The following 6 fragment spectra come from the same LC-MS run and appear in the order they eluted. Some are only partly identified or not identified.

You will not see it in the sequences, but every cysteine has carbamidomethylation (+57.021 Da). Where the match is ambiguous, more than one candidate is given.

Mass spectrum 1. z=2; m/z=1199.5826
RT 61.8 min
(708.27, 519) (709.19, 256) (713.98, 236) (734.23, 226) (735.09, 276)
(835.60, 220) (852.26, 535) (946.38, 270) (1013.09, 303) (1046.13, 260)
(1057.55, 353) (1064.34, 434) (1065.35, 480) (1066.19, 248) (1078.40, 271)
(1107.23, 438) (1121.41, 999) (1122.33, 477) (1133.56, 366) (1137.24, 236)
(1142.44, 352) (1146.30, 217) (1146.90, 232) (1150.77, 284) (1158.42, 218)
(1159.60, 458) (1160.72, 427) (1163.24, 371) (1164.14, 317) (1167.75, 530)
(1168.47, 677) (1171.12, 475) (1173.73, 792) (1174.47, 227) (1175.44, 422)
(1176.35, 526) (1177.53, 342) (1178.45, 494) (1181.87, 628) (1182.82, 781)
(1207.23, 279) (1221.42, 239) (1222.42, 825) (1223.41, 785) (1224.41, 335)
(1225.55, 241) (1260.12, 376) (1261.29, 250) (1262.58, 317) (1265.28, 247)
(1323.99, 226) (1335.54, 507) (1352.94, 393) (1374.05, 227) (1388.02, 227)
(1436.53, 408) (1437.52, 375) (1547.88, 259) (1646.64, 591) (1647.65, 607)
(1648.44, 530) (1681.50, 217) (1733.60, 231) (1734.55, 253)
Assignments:
ion	m/z
y6+	708.27
y8+ +GS	852.26
y10+ +PN[+0.9840]	1064.34
y11+ +G	1121.41
y12+ +T	1222.42
y13+ +L	1335.54
y14+ +T	1436.53
y16+ +PL	1646.64
y17+ +S	1733.60
y20++ +M[+15.9949]FQ	1078.40
b11+	1176.35
b7-H2O+	734.23
b7-NH3+	735.09
b11-H2O+	1158.42
y6+ iso1	709.19
y11+ iso1	1122.33
b11+ iso1	1177.53
y12+ iso1	1223.41
y14+ iso1	1437.52
y16+ iso1	1647.65
y17+ iso1	1734.55
Best hit: ANGM[+15.9949]FQSPLTLTGPN[+0.9840]GSPYTVTK 95%

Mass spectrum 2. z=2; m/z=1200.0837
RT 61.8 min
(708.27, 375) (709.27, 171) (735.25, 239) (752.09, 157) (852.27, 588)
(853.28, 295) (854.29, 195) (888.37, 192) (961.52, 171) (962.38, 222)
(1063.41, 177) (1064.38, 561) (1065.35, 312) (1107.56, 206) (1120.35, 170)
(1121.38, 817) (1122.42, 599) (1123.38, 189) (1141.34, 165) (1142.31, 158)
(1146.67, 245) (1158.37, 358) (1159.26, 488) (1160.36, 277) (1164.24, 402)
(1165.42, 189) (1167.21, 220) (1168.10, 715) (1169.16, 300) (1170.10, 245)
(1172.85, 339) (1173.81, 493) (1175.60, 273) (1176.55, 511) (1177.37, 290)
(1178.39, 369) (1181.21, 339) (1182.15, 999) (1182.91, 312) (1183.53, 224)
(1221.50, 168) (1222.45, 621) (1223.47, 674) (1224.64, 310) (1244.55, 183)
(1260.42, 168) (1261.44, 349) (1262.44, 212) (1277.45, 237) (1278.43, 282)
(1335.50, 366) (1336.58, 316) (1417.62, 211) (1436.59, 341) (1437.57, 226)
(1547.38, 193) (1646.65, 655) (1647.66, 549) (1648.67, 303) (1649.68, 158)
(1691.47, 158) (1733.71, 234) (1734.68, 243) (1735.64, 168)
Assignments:
ion	m/z
y6+	708.27
y8+ +GS	852.27
y10+ +PN[+0.9840]	1064.38
y11+ +G	1121.38
y12+ +T	1222.45
y13+ +L	1335.50
y14+ +T	1436.59
y16+ +PL	1646.65
y17+ +S	1733.71
y22++	1164.24
b7+	752.09
b9+ +PL	962.38
b10+ +T	1063.41
b11+ +L	1176.55
b12+ +T	1277.45
b7-NH3+	735.25
b12-NH3+	1260.42
y6+ iso1	709.27
y8+ iso1	853.28
y10+ iso1	1065.35
y11+ iso1	1122.42
b11+ iso1	1177.37
y13+ iso1	1336.58
y14+ iso1	1437.57
y16+ iso1	1647.66
y17+ iso1	1734.68
Best hit: ANGM[+15.9949]FQSPLTLTGPN[+0.9840]GSPYTVTK as its M+1 isotope 50%

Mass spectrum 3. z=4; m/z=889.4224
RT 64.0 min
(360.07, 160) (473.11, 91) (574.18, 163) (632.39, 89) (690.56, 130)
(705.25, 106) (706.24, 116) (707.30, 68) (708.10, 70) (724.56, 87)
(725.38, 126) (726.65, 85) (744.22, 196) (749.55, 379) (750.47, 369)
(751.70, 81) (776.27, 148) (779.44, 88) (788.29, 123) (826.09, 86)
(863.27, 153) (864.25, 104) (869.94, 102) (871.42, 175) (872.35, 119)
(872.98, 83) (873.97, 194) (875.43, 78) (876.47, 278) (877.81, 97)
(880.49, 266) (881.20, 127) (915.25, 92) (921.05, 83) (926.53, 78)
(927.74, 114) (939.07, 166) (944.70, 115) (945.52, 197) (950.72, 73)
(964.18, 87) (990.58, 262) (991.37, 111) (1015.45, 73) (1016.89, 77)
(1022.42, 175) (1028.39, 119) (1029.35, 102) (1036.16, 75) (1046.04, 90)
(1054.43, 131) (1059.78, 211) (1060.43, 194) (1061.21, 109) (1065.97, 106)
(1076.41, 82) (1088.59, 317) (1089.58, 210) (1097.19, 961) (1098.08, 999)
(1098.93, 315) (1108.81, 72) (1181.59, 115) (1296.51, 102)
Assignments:
ion	m/z
y3+ +GQR	360.07
y4+ +I	473.11
y5+ +T	574.18
y6+ +M	705.25
y7+ +A	776.27
y8+ +S	863.27
y9+ +T	964.18
b16++	926.53
b18++ +GA	990.58
b20++ +PV	1088.59
b21++ +W	1181.59
b26+++	950.72
y10-H2O+	1060.43
b14++ or b22+++	826.09
y8+ iso1	864.25
Best hit: HRPSSSFNTTFWTTNSGAPVWNNTSAMTIGQR as its M+1 isotope 70%; or HRPSSSFNTTFWTTNSGAPVWN[+0.9840]NTSAMTIGQR 10%; or HRPSSSFNTTFWTTNSGAPVWNN[+0.9840]TSAMTIGQR 5%

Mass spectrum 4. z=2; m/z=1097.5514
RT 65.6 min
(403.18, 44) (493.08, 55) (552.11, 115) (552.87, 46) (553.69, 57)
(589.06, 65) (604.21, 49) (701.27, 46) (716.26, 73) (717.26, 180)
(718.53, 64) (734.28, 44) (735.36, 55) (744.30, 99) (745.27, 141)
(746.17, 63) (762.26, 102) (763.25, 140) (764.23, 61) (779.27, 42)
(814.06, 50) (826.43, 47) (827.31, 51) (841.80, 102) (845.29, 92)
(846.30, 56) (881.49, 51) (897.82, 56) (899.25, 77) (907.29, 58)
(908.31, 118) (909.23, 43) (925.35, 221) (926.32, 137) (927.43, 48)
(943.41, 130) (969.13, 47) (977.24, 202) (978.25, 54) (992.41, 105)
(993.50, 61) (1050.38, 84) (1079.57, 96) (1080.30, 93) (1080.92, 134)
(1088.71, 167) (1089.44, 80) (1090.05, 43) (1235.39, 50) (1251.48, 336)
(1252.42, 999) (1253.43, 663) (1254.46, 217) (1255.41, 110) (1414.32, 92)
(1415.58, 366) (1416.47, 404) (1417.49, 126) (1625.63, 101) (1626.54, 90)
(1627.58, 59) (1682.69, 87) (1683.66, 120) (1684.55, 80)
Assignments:
ion	m/z
y3+ +LDR	403.18
y6+ +QGQ[+0.9840]	717.26
y7+ +Q	845.29
y8+ +F	992.41
y10+ +PY	1252.42
y11+ +Y	1415.58
y13+ +PI	1625.63
y14+ +G	1682.69
y14++	841.80
y17++ +GVN	977.24
b8+	779.27
y7-H2O+	827.31
y10-NH3+	1235.39
b6-NH3+	552.11
b8-NH3+	762.26
b9-NH3+	925.35
precursor-H2O++	1088.71
y7+ iso1	846.30
b9-NH3+ iso1	926.32
y8+ iso1	993.50
y10+ iso1	1253.43
y11+ iso1	1416.47
y13+ iso1	1626.54
Best hit: QIGVNGPIYPYFQQGQ[+0.9840]LDR 70%; or QIGVNGPIYPYFQQ[+0.9840]GQLDR 15%; or QIGVNGPIYPYFQ[+0.9840]QGQLDR 10%
The doubt is over which residue is modified.

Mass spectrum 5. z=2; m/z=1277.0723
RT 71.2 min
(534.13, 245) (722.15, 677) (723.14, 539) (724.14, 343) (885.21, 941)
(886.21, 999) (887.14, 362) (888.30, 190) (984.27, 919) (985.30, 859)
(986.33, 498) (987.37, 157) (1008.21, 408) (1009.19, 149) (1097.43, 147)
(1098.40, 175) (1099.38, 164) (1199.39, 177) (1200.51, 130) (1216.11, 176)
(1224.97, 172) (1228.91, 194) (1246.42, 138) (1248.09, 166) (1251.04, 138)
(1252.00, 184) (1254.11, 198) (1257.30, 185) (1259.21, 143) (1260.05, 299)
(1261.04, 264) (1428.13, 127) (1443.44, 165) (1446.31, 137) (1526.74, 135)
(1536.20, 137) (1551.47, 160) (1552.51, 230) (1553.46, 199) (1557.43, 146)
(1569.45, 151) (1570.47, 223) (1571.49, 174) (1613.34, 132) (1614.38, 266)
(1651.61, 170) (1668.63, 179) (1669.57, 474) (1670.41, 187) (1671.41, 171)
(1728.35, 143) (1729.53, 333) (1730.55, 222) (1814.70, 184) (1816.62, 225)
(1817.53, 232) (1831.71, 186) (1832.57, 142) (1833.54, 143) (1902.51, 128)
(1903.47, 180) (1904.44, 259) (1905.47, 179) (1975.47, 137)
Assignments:
ion	m/z
y4+	534.13
y6+ +GM	722.15
y7+ +Y	885.21
y8+ +V	984.27
y9+ +I	1097.43
y14+	1613.34
y17+ +SSN[+0.9840]	1902.51
b15+	1569.45
b16+ +V	1668.63
b17+ +Y	1831.71
b15-H2O+	1551.47
b15-NH3+	1552.51
b16-NH3+	1651.61
b17-NH3+	1814.70
b15-NH3+ iso1	1553.46
b17+ iso1	1832.57
y17+ iso1	1903.47
Best hit: FATFIASSN[+0.9840]GNDETIVYGMAQCR 30%; or FATFIASSNGN[+0.9840]DETIVYGMAQCR 20%
The doubt is over which residue is modified.

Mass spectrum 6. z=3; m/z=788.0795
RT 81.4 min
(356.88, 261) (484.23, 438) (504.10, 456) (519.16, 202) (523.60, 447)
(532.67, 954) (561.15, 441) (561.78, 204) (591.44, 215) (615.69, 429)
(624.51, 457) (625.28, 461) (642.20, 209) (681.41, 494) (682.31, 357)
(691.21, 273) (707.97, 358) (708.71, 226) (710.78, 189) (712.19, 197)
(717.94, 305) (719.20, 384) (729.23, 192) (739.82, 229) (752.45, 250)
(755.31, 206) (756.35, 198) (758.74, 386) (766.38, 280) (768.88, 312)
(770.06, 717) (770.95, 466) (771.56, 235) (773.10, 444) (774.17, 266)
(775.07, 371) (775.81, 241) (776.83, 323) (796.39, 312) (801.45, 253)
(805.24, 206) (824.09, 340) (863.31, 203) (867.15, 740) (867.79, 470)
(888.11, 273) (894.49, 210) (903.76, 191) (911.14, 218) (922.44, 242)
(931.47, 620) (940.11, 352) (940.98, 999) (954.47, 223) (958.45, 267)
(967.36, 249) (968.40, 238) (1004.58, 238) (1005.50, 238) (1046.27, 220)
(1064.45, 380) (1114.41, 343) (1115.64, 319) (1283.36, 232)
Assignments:
ion	m/z
y5+	519.16
y7+ +TA	691.21
y8+ +N	805.24
y12++	625.28
y13++ +I	681.41
y18++	967.36
b7+	801.45
b11++	615.69
b17++	922.44
Best hit: IDLSPFQSLIN[+0.9840]SLQNTASSVAR 40%; or IDLSPFQSLINSLQ[+0.9840]NTASSVAR 10%
The doubt is over which residue is modified.

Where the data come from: The protease here was trypsin. These are CID spectra. Fragments were measured at unit resolution, so match them within 0.5 m/z.